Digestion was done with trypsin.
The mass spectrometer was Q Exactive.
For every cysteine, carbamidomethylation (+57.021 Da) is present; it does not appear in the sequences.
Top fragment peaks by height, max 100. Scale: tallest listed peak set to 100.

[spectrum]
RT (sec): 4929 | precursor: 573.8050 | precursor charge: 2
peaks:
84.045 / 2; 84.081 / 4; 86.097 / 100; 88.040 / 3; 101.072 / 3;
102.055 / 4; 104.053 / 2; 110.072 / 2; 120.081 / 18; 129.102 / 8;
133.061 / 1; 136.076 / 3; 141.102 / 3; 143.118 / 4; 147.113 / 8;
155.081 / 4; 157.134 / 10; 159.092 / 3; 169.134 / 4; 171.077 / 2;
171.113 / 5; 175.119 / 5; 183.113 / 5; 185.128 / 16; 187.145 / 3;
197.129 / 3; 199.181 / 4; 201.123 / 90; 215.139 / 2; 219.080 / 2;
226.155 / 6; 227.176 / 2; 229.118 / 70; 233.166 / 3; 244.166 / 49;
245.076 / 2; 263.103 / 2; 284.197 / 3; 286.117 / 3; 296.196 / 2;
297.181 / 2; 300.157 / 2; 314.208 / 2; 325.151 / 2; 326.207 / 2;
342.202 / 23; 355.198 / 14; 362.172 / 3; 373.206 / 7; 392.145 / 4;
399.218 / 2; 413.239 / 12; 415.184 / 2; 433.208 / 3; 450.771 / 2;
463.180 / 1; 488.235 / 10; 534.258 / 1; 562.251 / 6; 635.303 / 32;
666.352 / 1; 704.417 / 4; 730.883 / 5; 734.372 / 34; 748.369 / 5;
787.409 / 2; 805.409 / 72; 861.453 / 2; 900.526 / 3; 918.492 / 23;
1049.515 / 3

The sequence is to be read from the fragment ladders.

The precursor m/z of 573.8050 at charge 2+ translates to a neutral mass of 1145.595 Da.

The y ions, taken from the C-terminus, build up from water plus a proton (19.018):
y1 147.113: +128.095 = K
y2 244.166: +97.053 = P
y3 373.206: +129.040 = E
y4 488.235: +115.029 = D
y5 635.303: +147.068 = F
y6 734.372: +99.069 = V
y7 805.409: +71.037 = A
y8 918.492: +113.083 = L/I
What is left from the last y ion to MH+: 228.11 = maybe D + L/I, or E + V, or M + P; order not shown

b-ion ladder, read starting at the N-terminus, from a single proton (1.007):
b2 229.118: +228.111 = maybe D + L/I, or E + V, or M + P; order not shown
b3 342.202: +113.084 = L/I
b4 413.239: +71.037 = A

These steps get as far as <228.111>LAVFDEPK, leaving the gaps open. Leu and Ile weigh the same, so both are written L.

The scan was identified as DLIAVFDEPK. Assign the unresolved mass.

228.111: DL, 228.111 by calculation
Peptide mass: 1145.597 Da (calculated).

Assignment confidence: 99%
Assigned peaks:
imm. L/I: 86.10
a2: 201.12
y7: 805.41
b2: 229.12
y2: 244.17
y6: 734.37
y5: 635.30
y8: 918.49
b3: 342.20
imm. F: 120.08
int. IA: 185.13
y3-H2O: 355.20
b4: 413.24
int. IA-CO: 157.13
y4: 488.24
y1: 147.11
y1-H2O: 129.10
y3: 373.21
y2-H2O: 226.16
int. AV: 171.11
imm. E: 102.06
int. FDE: 392.15
imm. K-NH3: 84.08
int. AV-CO: 143.12
int. LI-CO: 199.18
int. VFD: 362.17
int. AVFD: 433.21
a1: 88.04
int. IAV: 284.20
int. FD: 263.10
int. LI: 227.18
a3: 314.21
imm. E-H2O: 84.05
int. DE: 245.08